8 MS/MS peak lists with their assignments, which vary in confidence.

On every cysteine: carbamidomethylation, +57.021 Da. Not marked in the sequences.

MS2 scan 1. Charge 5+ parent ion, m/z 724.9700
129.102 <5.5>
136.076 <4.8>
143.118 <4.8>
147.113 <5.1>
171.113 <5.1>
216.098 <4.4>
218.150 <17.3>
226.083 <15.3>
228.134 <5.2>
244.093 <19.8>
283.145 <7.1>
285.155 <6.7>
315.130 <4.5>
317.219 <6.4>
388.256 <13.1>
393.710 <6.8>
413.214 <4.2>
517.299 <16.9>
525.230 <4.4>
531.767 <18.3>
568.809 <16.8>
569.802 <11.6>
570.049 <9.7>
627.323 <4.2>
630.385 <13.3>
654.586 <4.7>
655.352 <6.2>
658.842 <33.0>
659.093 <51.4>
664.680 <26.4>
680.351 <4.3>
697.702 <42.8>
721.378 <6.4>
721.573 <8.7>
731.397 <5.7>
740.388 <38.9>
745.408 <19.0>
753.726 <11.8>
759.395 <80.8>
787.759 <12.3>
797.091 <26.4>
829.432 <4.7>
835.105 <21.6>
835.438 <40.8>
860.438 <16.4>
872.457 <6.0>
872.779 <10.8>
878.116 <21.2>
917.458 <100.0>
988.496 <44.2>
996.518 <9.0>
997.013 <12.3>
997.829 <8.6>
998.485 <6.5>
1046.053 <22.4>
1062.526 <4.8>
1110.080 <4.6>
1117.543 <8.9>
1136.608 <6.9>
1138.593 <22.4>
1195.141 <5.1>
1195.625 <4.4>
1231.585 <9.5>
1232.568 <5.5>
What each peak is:
147.113 y(1) +K
218.150 y(2) +A
317.219 y(3) +V
388.256 y(4) +A
517.299 y(5) +E
630.385 y(6) +L
745.408 y(7) +D
860.438 y(8) +D
917.458 y(9) +G
988.496 y(10) +A
1117.543 y(11) +E
1232.568 y(12) +N(deam)
393.710 b(6)++
1062.526 b(8) +FE
531.767 b(8)++
680.351 b(11)++ +PTV
996.518 b(16)++
664.680 b(16)+++
1046.053 b(17)++ +V
697.702 b(17)+++
1110.080 b(18)++ +Q
740.388 b(18)+++
1138.593 b(19)++ +G
759.395 b(19)+++
1195.141 b(20)++ +L
797.091 b(20)+++
835.438 b(21)+++ +N(deam)
997.829 b(26)+++
129.102 y(1)-H2O
143.118 GL-CO internal
171.113 GL internal
228.134 VQ internal
244.093 AGD internal
285.155 VQG internal
997.013 b(16)++ isotope
Ranked matches:
- RDEKEKFEPTVFRDTLVQGLN(deam)EAGDDLEAVAK [0.85]
- RDEKEKFEPTVFRDTLVQGLNEAGDDLEAVAK isolated at M+1 [0.10]
Modifications: deamidation on N21 | Intensity explained: 68% | Order not shown by the fragments: R1-K6, F7-E8, P9-V11, F12-L16

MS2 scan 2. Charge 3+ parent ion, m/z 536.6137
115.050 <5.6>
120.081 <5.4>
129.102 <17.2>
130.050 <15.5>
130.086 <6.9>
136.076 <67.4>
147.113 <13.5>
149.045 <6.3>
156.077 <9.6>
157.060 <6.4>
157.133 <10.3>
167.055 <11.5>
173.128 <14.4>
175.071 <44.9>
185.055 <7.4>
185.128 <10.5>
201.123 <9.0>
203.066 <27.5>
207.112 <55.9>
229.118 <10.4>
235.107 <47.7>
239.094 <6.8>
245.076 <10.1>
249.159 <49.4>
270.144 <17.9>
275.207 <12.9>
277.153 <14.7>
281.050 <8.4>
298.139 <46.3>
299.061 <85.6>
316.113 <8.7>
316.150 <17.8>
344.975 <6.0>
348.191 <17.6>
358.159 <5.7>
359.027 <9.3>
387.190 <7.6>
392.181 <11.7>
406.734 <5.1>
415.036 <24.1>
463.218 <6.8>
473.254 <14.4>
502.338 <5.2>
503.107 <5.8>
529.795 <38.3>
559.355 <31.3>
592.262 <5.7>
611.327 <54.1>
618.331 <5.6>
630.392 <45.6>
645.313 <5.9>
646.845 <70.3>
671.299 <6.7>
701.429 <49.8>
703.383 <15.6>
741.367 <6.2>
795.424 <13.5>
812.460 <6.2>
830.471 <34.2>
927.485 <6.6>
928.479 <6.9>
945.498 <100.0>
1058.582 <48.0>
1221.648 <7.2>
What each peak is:
147.113 y(1) +K
275.207 y(2) +K
502.338 y(4) +NL
559.355 y(5) +G
630.392 y(6) +A
701.429 y(7) +A
830.471 y(8) +E
945.498 y(9) +D
473.254 y(9)++
1058.582 y(10) +L
529.795 y(10)++
1221.648 y(11) +Y
611.327 y(11)++
646.845 y(12)++ +A
703.383 y(13)++ +I
203.066 b(2) +N(deam)S
316.150 b(3) +I
387.190 b(4) +A
129.102 y(1)-H2O
130.086 y(1)-NH3
812.460 y(8)-H2O
406.734 y(8)-H2O++
927.485 y(9)-H2O
928.479 y(9)-NH3
185.055 b(2)-H2O
298.139 b(3)-H2O
175.071 a(2)
157.133 IA-CO internal
173.128 SI-CO internal
185.128 IA internal
201.123 SI internal
207.112 AY-CO internal
229.118 LD internal
235.107 AY internal
245.076 DE internal
249.159 YL-CO internal
277.153 YL internal
316.113 DEA internal
348.191 IAY internal
358.159 LDE internal
392.181 YLD internal
463.218 AYLD internal
136.076 Imm-Y
Ranked matches:
- N(deam)SIAYLDEAAGNLKK [0.99]
Modifications: deamidation on N1 | Intensity explained: 80% | Order not shown by the fragments: N1-S2, N12-L13

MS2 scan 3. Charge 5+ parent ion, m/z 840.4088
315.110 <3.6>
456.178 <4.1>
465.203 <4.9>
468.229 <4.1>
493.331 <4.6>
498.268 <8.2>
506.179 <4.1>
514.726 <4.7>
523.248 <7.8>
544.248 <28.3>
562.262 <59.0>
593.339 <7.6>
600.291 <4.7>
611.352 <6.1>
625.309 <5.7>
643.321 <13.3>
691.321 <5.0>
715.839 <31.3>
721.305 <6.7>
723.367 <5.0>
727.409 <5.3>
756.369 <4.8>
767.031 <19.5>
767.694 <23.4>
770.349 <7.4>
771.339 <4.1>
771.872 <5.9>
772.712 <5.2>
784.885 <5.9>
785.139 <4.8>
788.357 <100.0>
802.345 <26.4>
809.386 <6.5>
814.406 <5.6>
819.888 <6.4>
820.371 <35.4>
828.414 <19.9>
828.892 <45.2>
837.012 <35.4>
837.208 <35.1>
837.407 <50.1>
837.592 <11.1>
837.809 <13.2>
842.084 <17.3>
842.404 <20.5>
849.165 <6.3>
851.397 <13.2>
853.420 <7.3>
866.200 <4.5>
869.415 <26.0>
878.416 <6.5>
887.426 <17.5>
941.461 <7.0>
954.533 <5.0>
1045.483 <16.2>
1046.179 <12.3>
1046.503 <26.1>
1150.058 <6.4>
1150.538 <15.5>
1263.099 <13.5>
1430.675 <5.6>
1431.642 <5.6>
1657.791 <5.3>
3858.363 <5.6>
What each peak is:
562.262 y(5)
691.321 y(6) +E
788.357 y(7) +P
887.426 y(8) +V
1430.675 y(13)
715.839 y(13)++
828.892 y(15)++ +PE
878.416 y(16)++ +V
1150.058 y(21)++
767.031 y(21)+++
1263.099 y(23)++ +PE
842.404 y(23)+++
468.229 b(8)++
544.248 y(5)-H2O
770.349 y(7)-H2O
771.339 y(7)-NH3
869.415 y(8)-H2O
819.888 y(15)-H2O++
506.179 b(4)-H2O
721.305 b(6)-H2O
820.371 b(7)-H2O
1045.483 b(9)-H2O
523.248 b(9)-H2O++
600.291 b(11)-H2O++
771.872 b(14)-H2O++
828.414 b(15)-H2O++
941.461 b(17)-H2O++
837.012 precursor-NH3^5
315.110 PGC internal
498.268 PGNTK internal
611.352 PGNTKI internal
643.321 PGCTKV internal
837.208 precursor-NH3^5 isotope
837.407 precursor-NH3^5 2nd isotope
Ranked matches:
- EPCHSKVPQPGNTKIPEPGCTKVPEPGCTKVPEPGCTK [0.90]
Modifications: only the fixed ones | Intensity explained: 71% | Order not shown by the fragments: E1-P8, Q9-I15, P16-E17, P18-K22, P24-E25, P26-K30, P34-K38

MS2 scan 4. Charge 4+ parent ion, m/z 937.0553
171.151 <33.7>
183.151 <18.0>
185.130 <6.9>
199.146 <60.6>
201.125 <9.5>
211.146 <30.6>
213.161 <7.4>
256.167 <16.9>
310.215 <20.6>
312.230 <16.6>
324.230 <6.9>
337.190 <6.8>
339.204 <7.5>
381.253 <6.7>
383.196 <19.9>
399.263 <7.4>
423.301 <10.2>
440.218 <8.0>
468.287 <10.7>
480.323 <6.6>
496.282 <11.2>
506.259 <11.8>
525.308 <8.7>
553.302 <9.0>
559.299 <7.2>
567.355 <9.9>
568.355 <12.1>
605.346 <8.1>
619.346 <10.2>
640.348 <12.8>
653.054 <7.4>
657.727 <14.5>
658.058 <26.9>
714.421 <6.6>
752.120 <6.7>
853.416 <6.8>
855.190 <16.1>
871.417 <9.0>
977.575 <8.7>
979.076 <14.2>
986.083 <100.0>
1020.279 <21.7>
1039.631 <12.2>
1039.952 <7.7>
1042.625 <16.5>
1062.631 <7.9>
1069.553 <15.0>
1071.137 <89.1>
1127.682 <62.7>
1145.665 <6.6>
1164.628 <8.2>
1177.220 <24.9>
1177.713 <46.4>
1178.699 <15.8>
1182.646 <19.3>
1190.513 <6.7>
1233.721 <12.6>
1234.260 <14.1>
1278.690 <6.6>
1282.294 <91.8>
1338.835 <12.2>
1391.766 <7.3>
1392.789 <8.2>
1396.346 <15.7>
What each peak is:
506.259 y(5)
619.346 y(6) +L
1278.690 y(12)
1391.766 y(13) +L
986.083 y(18)++
657.727 y(18)+++
1042.625 y(19)++ +L
1071.137 y(20)++ +G
714.421 y(20)+++
1127.682 y(21)++ +L
752.120 y(21)+++
1177.220 y(22)++ +V
1282.294 y(24)++ +PL
855.190 y(24)+++
1338.835 y(25)++ +L
1396.346 y(26)++ +D
1020.279 y(29)+++ +PGL
199.146 b(2) +VV
312.230 b(3) +L
399.263 b(4) +S
1069.553 b(12)
1182.646 b(13) +L
1392.789 b(15) +PL
1177.713 b(24)++
1234.260 b(25)++ +L
977.575 y(18)-NH3++
1062.631 y(20)-NH3++
381.253 b(4)-H2O
468.287 b(5)-H2O
525.308 b(6)-H2O
1164.628 b(13)-H2O
171.151 a(2)
183.151 LP-CO internal
201.125 LS internal
211.146 LP internal
213.161 VL internal
310.215 PLV internal
324.230 LPL internal
339.204 PLQ internal
383.196 PGLD internal
423.301 LPLV internal
480.323 PLVLG internal
496.282 PGLDL internal
658.058 y(18)+++ isotope
Ranked matches:
- VVLSSGSGPGLDLPLVLGLPLQLKLSMSRVVLSQGSK [0.90]
Modifications: none | Intensity explained: 83% | Order not shown by the fragments: S5-G8, P9-L11, P14-L15, P20-K24, S26-V31, S33-K37

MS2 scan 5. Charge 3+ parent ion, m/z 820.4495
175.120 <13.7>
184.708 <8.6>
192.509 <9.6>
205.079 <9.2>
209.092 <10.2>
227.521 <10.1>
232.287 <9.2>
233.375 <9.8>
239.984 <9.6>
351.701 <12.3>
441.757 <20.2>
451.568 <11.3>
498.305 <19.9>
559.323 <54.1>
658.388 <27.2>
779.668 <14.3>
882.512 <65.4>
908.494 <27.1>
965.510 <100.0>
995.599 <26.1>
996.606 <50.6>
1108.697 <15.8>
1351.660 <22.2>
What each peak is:
175.120 y(1) +R
559.323 y(5)
658.388 y(6) +V
908.494 y(8) +SY
965.510 y(9) +G
1351.660 y(12) +Q(deam)EQ
882.512 b(7)
441.757 b(7)++
995.599 b(8) +L
498.305 b(8)++
1108.697 b(9) +L
Ranked matches:
- LLREELQLLQ(deam)EQGSYVGEVVR [0.50]
- LLREELQLLQEQ(deam)GSYVGEVVR [0.35]

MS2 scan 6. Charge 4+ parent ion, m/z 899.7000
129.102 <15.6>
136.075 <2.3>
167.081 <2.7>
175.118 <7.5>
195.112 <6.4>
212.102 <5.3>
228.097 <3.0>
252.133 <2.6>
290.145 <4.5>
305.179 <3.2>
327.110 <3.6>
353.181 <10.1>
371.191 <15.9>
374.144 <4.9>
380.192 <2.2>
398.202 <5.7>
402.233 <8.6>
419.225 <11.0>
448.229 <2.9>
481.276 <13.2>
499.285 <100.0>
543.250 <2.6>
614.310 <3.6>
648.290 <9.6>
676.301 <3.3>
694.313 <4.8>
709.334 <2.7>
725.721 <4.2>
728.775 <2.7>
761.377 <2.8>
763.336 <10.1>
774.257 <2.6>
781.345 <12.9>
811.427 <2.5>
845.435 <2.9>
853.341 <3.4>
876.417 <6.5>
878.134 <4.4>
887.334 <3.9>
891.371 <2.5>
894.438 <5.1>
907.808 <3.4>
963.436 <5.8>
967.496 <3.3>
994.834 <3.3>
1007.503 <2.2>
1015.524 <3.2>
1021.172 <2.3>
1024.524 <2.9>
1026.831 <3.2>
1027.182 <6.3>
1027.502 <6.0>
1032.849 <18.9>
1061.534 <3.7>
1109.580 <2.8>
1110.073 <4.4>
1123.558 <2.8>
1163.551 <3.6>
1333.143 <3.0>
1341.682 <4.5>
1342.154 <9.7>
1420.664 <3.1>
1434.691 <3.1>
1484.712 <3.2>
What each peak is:
305.179 y(3) +SAK
402.233 y(4) +P
499.285 y(5) +P
614.310 y(6) +D
876.417 y(8) +FD
963.436 y(9) +S
1163.551 y(11) +TV
1420.664 y(14) +GEA
1024.524 b(18)++
845.435 b(23)+++
994.834 b(27)+++
129.102 y(1)-H2O
481.276 y(5)-H2O
398.202 b(4)-H2O
967.496 b(9)-NH3
1015.524 b(18)-H2O++
353.181 PPSA internal
136.075 Imm-Y
Ranked matches:
- KTGQ(deam)PMINLYTDRETGKLKGEATVSFDDPPSAK [0.45]
- KTGQPMIN(deam)LYTDRETGKLKGEATVSFDDPPSAK [0.40]

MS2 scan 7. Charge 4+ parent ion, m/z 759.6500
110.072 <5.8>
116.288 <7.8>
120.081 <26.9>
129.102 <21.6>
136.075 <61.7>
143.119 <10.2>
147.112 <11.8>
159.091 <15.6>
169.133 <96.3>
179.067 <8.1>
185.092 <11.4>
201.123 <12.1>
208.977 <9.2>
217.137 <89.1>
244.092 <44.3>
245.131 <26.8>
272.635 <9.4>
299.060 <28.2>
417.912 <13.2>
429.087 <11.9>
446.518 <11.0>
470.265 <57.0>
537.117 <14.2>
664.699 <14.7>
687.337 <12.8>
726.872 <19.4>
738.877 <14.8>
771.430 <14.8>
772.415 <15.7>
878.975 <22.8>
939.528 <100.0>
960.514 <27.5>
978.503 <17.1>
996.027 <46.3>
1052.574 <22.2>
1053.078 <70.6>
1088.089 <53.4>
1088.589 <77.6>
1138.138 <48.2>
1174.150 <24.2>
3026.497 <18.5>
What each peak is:
771.430 y(6)
939.528 y(8) +PA
470.265 y(8)++
878.975 y(15)++
960.514 y(16)++ +Y
996.027 y(17)++ +A
1052.574 y(18)++ +L
1088.089 y(19)++ +A
245.131 b(2) +LM
217.137 a(2)
244.092 QD internal
136.075 Imm-Y
1088.589 y(19)++ isotope
Ranked matches:
- LMN(deam)ETTAVALAYGIYKQDLPALEEKPR [0.60]
- LMNETTAVALAYGIYKQDLPALEEKPR isolated at M+1 [0.30]

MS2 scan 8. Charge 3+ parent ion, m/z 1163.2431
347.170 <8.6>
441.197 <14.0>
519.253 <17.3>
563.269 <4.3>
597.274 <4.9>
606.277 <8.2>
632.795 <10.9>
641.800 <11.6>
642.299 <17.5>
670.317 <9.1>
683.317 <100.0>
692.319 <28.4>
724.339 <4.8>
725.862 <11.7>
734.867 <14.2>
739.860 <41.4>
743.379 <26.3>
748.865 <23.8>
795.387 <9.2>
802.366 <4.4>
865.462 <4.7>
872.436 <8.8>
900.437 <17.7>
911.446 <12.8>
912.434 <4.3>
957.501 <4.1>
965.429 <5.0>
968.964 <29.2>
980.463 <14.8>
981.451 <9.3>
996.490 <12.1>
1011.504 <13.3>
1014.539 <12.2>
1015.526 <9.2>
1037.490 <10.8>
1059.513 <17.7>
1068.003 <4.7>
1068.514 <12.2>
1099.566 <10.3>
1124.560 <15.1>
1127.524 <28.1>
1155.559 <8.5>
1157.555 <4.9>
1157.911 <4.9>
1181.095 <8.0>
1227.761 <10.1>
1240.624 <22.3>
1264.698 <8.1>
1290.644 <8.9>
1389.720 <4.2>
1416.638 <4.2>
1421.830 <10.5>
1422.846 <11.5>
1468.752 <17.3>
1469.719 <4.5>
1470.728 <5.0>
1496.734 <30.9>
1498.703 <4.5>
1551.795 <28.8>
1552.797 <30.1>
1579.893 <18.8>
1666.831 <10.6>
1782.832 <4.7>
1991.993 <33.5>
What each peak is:
724.339 y(6)
795.387 y(7) +A
980.463 y(9) +AN
1127.524 y(10) +F
1240.624 y(11) +L
1551.795 y(14) +PTL
1666.831 y(15) +D
1991.993 y(18) +PLD
996.490 y(18)++
900.437 b(7)
1037.490 b(8) +H
519.253 b(8)++
606.277 b(10)++ +SS
641.800 b(11)++ +A
692.319 b(12)++ +T
1496.734 b(13) +I
748.865 b(13)++
911.446 b(16)++ +PLD
968.964 b(17)++ +D
1068.003 b(19)++ +PT
1124.560 b(20)++ +L
1181.095 b(21)++ +L
597.274 b(10)-H2O++
632.795 b(11)-H2O++
683.317 b(12)-H2O++
739.860 b(13)-H2O++
1059.513 b(19)-NH3++
872.436 a(7)
1157.555 precursor-NH3+++
441.197 PLDD internal
642.299 b(11)++ isotope
1552.797 y(14) isotope
Ranked matches:
- RNEHTYVHSSATIPLDDPTLLFANAGMNQFK [0.90]
Modifications: none | Intensity explained: 69% | Order not shown by the fragments: R1-V7, P14-D16, P18-T19, A23-N24, G26-K31

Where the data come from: organism=Homo sapiens. Proteolytic enzyme: trypsin. The fragmentation method was HCD.